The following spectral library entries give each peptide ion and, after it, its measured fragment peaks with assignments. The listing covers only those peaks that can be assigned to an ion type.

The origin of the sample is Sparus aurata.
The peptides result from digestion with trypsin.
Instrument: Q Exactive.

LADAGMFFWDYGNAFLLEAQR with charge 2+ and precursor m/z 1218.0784
```text
175.119=21% <y1>
244.092=21% <int(DAG)>
260.107=12% <int(AGM)>
300.155=19% <b3>
332.194=10% <int(AFL)>
374.214=54% <y3>
375.132=12% <int(DAGM)>
407.174=17% <int(AGMF)>
503.257=39% <y4>
559.254=14% <b6>
616.340=39% <y5>
706.321=10% <b7>
729.423=35% <y6>
876.492=28% <y7>
1061.569=23% <y9>
1118.591=74% <y10>
1281.654=100% <y11>
1396.681=90% <y12>
1582.760=89% <y13>
1729.823=80% <y14>
1876.905=51% <y15>
```
How sure: 99%